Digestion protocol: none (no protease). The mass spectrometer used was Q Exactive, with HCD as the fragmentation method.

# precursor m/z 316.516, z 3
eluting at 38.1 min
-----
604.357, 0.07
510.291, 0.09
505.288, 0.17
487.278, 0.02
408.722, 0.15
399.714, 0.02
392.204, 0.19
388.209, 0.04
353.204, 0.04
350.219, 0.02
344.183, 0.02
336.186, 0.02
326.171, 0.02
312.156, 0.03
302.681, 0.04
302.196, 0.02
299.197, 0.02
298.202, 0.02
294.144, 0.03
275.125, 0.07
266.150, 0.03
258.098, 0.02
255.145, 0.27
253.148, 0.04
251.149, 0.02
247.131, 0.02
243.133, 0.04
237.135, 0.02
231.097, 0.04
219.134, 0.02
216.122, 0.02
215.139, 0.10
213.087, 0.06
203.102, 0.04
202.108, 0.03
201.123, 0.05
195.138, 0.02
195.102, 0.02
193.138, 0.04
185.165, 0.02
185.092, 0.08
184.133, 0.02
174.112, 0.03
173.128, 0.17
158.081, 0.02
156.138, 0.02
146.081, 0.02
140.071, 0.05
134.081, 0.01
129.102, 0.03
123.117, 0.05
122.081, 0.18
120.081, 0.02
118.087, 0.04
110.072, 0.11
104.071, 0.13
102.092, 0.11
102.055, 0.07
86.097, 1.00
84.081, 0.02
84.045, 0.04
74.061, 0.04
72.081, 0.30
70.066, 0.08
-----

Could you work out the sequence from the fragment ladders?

From precursor m/z 316.516 and charge 3+, the neutral mass comes to 946.526 Da.

y ladder, read from the C-terminal end, beginning with water plus a proton (19.018):
y1 118.087: +99.069 = V
y2 255.145: +137.058 = H
y3 392.204: +137.059 = H
y4 505.288: +113.084 = L/I
y5 604.357: +99.069 = V
MH+ - last y ion: 343.18 = a gap, left open

b series (read from the N-terminus; start 1.007, a proton):
b2 243.133: +242.126 = perhaps E + L/I, or K + N (order unknown)
b3 344.183: +101.050 = T

Putting the steps together: [gap 242.126]TVLHHV. This is not a full sequence. Leu and Ile weigh the same, so both are written L.

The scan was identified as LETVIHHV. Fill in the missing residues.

- LE: calculated 242.127, observed 242.126
The peptide's calculated mass is 946.524 Da.

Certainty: very high
Interpreted peaks: 72.081 (imm. V) | 74.061 (imm. T) | 84.045 (imm. E-H2O) | 86.097 (imm. L/I) | 102.055 (imm. E) | 110.072 (imm. H) | 118.087 (y1) | 173.128 (internal TV-CO) | 201.123 (internal TV) | 203.102 (internal ET-CO) | 213.087 (internal ET-H2O) | 215.139 (a2) | 231.097 (internal ET) | 237.135 (y2-H2O) | 243.133 (b2) | 247.131 (internal HH-CO) | 251.149 (internal IH) | 253.148 (y4^2) | 255.145 (y2) | 275.125 (internal HH) | 302.681 (y5^2) | 326.171 (b3-H2O) | 344.183 (b3) | 350.219 (internal VIH) | 353.204 (y6^2) | 388.209 (internal IHH) | 392.204 (y3) | 408.722 (y7-H2O^2) | 487.278 (y4-H2O) | 505.288 (y4) | 604.357 (y5)